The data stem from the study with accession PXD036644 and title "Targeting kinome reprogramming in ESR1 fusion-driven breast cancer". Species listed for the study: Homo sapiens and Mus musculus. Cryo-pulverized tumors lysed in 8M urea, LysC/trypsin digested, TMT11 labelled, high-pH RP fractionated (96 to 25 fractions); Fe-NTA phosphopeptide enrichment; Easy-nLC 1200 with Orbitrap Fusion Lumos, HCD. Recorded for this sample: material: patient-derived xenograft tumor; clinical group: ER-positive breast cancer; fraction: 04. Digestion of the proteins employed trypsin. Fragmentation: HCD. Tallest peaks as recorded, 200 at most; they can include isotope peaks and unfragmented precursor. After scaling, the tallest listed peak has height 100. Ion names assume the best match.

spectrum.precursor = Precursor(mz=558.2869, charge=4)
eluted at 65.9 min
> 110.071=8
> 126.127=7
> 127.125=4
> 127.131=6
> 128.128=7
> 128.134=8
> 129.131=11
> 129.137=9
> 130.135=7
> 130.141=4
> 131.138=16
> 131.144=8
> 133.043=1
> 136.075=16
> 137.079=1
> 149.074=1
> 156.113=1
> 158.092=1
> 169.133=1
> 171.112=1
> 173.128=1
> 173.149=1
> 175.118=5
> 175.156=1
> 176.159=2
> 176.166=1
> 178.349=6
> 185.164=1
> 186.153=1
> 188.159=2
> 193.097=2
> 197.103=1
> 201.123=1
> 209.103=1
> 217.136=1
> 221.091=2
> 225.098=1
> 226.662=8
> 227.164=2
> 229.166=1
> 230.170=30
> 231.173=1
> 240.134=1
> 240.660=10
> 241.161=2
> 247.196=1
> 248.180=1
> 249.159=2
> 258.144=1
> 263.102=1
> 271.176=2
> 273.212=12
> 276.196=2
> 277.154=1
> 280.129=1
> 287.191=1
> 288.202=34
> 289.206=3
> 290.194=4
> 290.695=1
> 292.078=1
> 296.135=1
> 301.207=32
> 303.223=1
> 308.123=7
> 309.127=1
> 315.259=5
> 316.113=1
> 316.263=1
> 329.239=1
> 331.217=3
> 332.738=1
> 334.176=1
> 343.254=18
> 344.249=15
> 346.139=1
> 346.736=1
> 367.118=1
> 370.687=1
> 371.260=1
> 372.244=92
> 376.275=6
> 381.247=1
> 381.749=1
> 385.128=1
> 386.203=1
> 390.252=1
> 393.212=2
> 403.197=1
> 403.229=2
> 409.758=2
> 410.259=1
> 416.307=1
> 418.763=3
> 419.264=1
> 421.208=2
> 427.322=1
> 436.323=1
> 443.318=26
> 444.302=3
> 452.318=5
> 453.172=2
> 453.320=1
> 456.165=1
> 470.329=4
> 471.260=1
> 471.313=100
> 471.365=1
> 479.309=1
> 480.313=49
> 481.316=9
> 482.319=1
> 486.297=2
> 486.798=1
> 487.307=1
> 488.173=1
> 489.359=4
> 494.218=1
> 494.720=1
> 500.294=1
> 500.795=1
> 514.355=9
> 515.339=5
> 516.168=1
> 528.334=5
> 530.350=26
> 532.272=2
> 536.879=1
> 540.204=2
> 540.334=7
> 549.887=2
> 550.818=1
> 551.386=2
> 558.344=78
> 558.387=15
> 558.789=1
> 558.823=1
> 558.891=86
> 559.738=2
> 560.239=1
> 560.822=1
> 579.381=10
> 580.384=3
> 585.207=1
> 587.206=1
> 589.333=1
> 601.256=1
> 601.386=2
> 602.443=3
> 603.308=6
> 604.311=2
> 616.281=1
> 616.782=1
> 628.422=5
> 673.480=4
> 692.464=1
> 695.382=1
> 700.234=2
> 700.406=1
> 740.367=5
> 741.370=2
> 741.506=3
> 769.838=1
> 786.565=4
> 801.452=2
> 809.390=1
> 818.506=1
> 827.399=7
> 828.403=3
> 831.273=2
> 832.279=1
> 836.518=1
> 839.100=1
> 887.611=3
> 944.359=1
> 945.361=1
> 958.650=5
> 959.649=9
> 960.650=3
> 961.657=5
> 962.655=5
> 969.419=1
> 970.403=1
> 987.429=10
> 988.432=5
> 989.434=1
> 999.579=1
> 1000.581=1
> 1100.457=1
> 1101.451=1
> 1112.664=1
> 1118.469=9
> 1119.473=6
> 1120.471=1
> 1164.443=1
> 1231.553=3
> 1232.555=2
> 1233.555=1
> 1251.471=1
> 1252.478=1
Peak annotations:
480.31	b2
288.20	y2
230.17	tag ion
343.25	b1
131.14	tag reporter
136.08	immonium Y
129.13	tag reporter
240.66	b2^2+
987.43	y8
579.38	b3
481.32	b2 M+1
1118.47	y9
129.14	tag reporter
131.14	tag reporter
128.13	tag reporter
110.07	immonium H
308.12	internal SGY
128.13	tag reporter
827.40	y7
126.13	tag reporter
130.14	tag reporter
603.31	y5
1119.47	y9 M+1
127.13	tag reporter
175.12	y1
452.32	a2
315.26	a1
988.43	y8 M+1
740.37	y6
127.13	tag reporter
130.14	tag reporter
290.19	b3^2+
828.40	y7 M+1
289.21	y2 M+1
580.38	b3 M+1
1231.55	y10
418.76	b6^2+
1232.56	y10 M+1
551.39	a3
421.21	internal LSGY
453.17	internal HAED
403.23	y3
532.27	y4
271.18	y2-17
241.16	b2^2+ M+1
409.76	b6-18^2+
604.31	y5 M+1
741.37	y6 M+1
1120.47	y9 M+2
334.18	internal GYL
836.52	b6
240.13	internal LSG-18
381.25	b5-18^2+
258.14	internal LSG
453.32	a2 M+1
133.04	immonium C(cam)
970.40	y8-17
989.43	y8 M+2
158.09	y1-17
309.13	internal SGY M+1
370.69	y6^2+
494.22	y8^2+
419.26	b6^2+ M+1
346.74	b4^2+
616.28	y10^2+
137.08	immonium Y M+1
616.78	y10^2+ M+1
692.46	b4
1233.56	y10 M+2
999.58	b7
290.70	b3^2+ M+1
500.29	b7^2+
385.13	internal C[Carbamidomethyl]SH
390.25	b5^2+
410.26	b6-18^2+ M+1
809.39	y7-18
1100.46	y9-18
969.42	y8-18
316.26	a1 M+1
500.80	b7^2+ M+1
1000.58	b7 M+1
494.72	y8^2+ M+1
516.17	internal MC[Carbamidomethyl]SH
456.17	internal C[Carbamidomethyl]SHA
367.12	internal C[Carbamidomethyl]SH-18
231.17	tag ion M+1
818.51	b6-18
381.75	b5-18^2+ M+1
482.32	b2 M+2
769.84	y13^2+
316.11	internal AED
386.20	y3-17
296.14	internal SHA
1101.45	y9-18 M+1
1112.66	b8
Candidate: [TMT6plex]-IHVLSGYLMC[Carbamidomethyl]SHAEDLR
P(correct): 99%
Modified residues: a TMT 6/10/11-plex tag on the N-terminus and carbamidomethylation on C10; Molecular formula: C94[13C]4H157N26[15N]O28S2; Calculated monoisotopic mass: 2229.1237 Da; Cleavages seen: 16 of 16; Neutral mass: 2229.118 Da; Stretches of unproven order: none